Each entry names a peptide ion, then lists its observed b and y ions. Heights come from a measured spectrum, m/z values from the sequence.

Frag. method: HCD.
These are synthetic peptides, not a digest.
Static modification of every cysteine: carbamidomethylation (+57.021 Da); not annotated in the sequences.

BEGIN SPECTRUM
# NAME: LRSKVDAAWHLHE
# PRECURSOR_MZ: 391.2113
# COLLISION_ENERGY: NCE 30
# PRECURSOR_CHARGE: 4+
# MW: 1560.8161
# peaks
{148.060, 52} "y1"
{243.163, 6} "b4++"
{268.135, 22} "y4++"
{270.192, 34} "b2"
{285.119, 75} "y2"
{292.698, 48} "b5++"
{350.211, 23} "b6++"
{357.224, 12} "b3"
{361.174, 26} "y5++"
{385.730, 22} "b7++"
{396.693, 27} "y6++"
{398.203, 42} "y3"
{421.248, 27} "b8++"
{432.212, 25} "y7++"
{485.319, 100} "b4"
{489.725, 35} "y8++"
{535.262, 52} "y4"
{582.817, 29} "b10++"
{584.388, 12} "b5"
{639.359, 17} "b11++"
{699.415, 8} "b6"
{721.342, 26} "y5"
{770.452, 17} "b7"
{792.379, 22} "y6"
{841.489, 19} "b8"
{1027.568, 8} "b9"
END SPECTRUM

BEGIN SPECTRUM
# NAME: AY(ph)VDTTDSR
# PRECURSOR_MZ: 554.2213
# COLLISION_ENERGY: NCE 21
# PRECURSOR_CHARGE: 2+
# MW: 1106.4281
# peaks
{175.119, 2} "y1"
{262.151, 34} "y2"
{315.074, 100} "b2"
{377.178, 9} "y3"
{414.142, 48} "b3"
{478.226, 24} "y4"
{518.703, 4} "y8++"
{529.169, 21} "b4"
{579.273, 29} "y5"
{630.217, 10} "b5"
{694.300, 73} "y6"
{731.265, 3} "b6"
{793.369, 86} "y7"
{846.292, 11} "b7"
{1036.398, 6} "y8"
END SPECTRUM

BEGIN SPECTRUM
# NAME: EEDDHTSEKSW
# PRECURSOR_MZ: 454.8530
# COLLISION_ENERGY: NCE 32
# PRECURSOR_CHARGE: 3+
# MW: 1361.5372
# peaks
{205.097, 80} "y1"
{292.129, 85} "y2"
{420.224, 28} "y3"
{437.706, 41} "y7++"
{495.220, 25} "y8++"
{549.267, 17} "y4"
{552.733, 100} "y9++"
{617.255, 16} "y10++"
{636.299, 35} "y5"
{737.346, 38} "y6"
END SPECTRUM

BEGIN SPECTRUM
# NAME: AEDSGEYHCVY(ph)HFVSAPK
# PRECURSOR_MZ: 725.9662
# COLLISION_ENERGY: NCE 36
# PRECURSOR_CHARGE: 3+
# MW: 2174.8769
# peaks
{147.113, 24} "y1"
{201.087, 43} "b2"
{244.166, 100} "y2"
{315.203, 16} "y3"
{316.114, 12} "b3"
{402.235, 26} "y4"
{501.303, 12} "y5"
{648.372, 14} "y6"
{712.813, 17} "y11++"
{764.764, 11} "b12++"
{785.430, 6} "y7"
{794.344, 10} "y12++"
{887.376, 4} "y14++"
{930.892, 4} "y15++"
{988.406, 16} "y16++"
{1028.460, 7} "y8"
{1127.529, 8} "y9"
{1287.559, 9} "y10"
END SPECTRUM

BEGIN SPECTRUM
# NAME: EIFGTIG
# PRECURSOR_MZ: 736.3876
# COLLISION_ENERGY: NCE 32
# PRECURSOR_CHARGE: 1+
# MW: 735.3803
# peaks
{189.123, 41} "y2"
{243.134, 100} "b2"
{290.171, 7} "y3"
{347.193, 5} "y4"
{390.202, 14} "b3"
{447.224, 17} "b4"
{494.261, 15} "y5"
{548.271, 19} "b5"
END SPECTRUM

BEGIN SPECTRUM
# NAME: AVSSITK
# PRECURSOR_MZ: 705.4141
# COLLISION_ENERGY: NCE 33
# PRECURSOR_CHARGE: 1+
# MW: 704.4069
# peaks
{147.113, 23} "y1"
{171.113, 54} "b2"
{248.160, 100} "y2"
{258.145, 23} "b3"
{345.177, 47} "b4"
{361.245, 26} "y3"
{448.277, 36} "y4"
{458.261, 14} "b5"
{535.309, 71} "y5"
{559.309, 14} "b6"
{634.377, 8} "y6"
END SPECTRUM

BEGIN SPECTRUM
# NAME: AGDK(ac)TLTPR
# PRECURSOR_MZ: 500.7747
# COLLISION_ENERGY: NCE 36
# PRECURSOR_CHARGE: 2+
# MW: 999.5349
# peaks
{129.066, 13} "b2"
{175.119, 20} "y1"
{244.093, 6} "b3"
{272.172, 45} "y2"
{373.219, 30} "y3"
{379.232, 4} "y6++"
{414.198, 2} "b4"
{486.303, 43} "y4"
{515.246, 2} "b5"
{587.351, 100} "y5"
{757.457, 22} "y6"
{872.484, 11} "y7"
{929.505, 6} "y8"
END SPECTRUM

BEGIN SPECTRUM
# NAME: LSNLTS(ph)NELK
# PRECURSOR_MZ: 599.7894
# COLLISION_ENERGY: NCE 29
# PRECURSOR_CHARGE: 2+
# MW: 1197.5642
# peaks
{147.113, 100} "y1"
{201.123, 74} "b2"
{260.197, 47} "y2"
{315.166, 82} "b3"
{389.239, 12} "y3"
{428.250, 20} "b4"
{499.731, 17} "y8++"
{529.298, 14} "b5"
{670.281, 40} "y5"
{771.328, 51} "y6"
{884.412, 50} "y7"
{998.455, 70} "y8"
{1085.487, 80} "y9"
END SPECTRUM

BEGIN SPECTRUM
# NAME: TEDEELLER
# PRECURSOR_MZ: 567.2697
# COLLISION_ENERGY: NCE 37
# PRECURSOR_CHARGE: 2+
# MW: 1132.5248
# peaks
{175.119, 42} "y1"
{231.098, 37} "b2"
{304.162, 18} "y2"
{346.124, 13} "b3"
{417.246, 29} "y3"
{475.167, 2} "b4"
{530.330, 42} "y4"
{659.372, 36} "y5"
{788.415, 39} "y6"
{903.442, 100} "y7"
{1032.484, 10} "y8"
END SPECTRUM

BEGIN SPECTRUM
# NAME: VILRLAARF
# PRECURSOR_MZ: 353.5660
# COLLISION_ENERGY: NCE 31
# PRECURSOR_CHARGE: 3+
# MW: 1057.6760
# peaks
{166.086, 4} "y1"
{213.160, 3} "b2"
{367.227, 4} "y6++"
{393.224, 3} "y3"
{423.769, 100} "y7++"
{464.262, 7} "y4"
{480.311, 88} "y8++"
{577.346, 14} "y5"
END SPECTRUM

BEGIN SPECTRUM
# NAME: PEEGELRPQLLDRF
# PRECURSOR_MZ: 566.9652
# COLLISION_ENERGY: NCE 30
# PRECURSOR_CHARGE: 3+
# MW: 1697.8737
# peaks
{166.086, 4} "y1"
{227.103, 28} "b2"
{322.187, 8} "y2"
{356.145, 8} "b3"
{406.201, 2} "b7++"
{444.751, 1} "y7++"
{522.801, 2} "y8++"
{542.209, 3} "b5"
{550.298, 1} "y4"
{579.343, 20} "y9++"
{643.864, 3} "y10++"
{672.375, 37} "y11++"
{689.354, 2} "b12++"
{736.896, 100} "y12++"
{801.418, 79} "y13++"
{888.494, 5} "y7"
END SPECTRUM

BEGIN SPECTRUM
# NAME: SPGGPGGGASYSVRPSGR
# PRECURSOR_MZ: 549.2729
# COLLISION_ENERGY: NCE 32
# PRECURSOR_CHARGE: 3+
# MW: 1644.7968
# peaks
{175.119, 1} "y1"
{185.092, 11} "b2"
{242.114, 9} "b3"
{299.135, 12} "b4"
{416.225, 5} "y4"
{461.249, 1} "y8++"
{504.765, 3} "y9++"
{540.283, 3} "y10++"
{568.794, 10} "y11++"
{597.305, 19} "y12++"
{625.815, 38} "y13++"
{674.342, 89} "y14++"
{702.853, 42} "y15++"
{731.363, 100} "y16++"
{736.350, 3} "b17++"
{779.890, 3} "y17++"
END SPECTRUM